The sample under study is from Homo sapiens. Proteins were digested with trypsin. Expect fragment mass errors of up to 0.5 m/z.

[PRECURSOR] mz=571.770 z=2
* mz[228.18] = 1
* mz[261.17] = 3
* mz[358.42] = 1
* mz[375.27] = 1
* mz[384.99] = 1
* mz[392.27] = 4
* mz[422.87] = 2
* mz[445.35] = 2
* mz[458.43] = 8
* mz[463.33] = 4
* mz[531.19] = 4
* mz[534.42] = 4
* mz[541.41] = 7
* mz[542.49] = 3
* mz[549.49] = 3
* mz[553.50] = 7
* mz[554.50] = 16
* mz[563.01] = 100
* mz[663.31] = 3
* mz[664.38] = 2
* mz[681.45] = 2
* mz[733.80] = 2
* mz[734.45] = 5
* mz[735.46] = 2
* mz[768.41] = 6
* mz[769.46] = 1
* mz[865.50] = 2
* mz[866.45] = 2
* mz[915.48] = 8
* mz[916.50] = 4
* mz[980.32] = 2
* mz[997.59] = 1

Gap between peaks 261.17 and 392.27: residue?
For a gap of 131.10, the match is methionine (M), with residue mass 131.04.

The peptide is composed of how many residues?
10 residues in total.

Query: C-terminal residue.
That is lysine (K).

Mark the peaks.
y2 at 261.17, y3 at 392.27, y4 at 463.33, y5 at 534.42, y7 at 768.41, y8 at 915.48, y8(2+) at 458.43, b2 at 228.18, b6-NH3 at 663.31, b7-NH3 at 734.45, parent-H2O(2+) at 563.01, b7-NH3 isotope at 735.46, y7 isotope at 769.46, y8 isotope at 916.50

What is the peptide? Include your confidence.
QVFSM(ox)AAMNK - 98%

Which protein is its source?
Sterile alpha motif domain-containing protein 1 (SAMD1, Q6SPF0), residues 403 to 412.

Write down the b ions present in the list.
b2.

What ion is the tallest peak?
The ion at m/z 563.01 is parent-H2O(2+), corresponding to the whole peptide after loss of water.